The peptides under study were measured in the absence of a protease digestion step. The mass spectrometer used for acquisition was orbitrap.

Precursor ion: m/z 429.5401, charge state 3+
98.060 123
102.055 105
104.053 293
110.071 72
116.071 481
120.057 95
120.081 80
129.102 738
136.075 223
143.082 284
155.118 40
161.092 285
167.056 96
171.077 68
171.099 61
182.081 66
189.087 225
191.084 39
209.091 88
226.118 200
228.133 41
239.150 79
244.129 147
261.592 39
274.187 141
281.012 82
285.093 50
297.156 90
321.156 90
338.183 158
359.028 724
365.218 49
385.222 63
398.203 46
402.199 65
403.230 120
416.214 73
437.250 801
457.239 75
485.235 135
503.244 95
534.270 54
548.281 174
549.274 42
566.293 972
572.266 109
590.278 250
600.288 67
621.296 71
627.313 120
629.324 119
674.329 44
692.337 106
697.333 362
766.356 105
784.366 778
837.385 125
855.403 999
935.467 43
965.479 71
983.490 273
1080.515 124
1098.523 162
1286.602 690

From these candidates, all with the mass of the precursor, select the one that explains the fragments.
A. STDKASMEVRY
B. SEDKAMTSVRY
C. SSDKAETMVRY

Candidate A.

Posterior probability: 99%
Fragment ions: imm E = 102.055 | imm M = 104.053 | imm Y = 136.075 | a2 = 161.092 | b2-18 = 171.077 | y1 = 182.081 | b2 = 189.087 | int. DK = 244.129 | y2-17 = 321.156 | y2 = 338.183 | int. EVR = 385.222 | int. DKAS = 402.199 | int. TDKA = 416.214 | y3 = 437.250 | b5-18 = 485.235 | b5 = 503.244 | y4-18 = 548.281 | y4 = 566.293 | b6-18 = 572.266 | b6 = 590.278 | y10^2+ = 600.288 | y5 = 697.333 | y6-18 = 766.356 | y6 = 784.366 | y7-18 = 837.385 | y7 = 855.403 | y8-18 = 965.479 | y8 = 983.490 | y9-18 = 1080.515 | y9 = 1098.523 | parent = 1286.602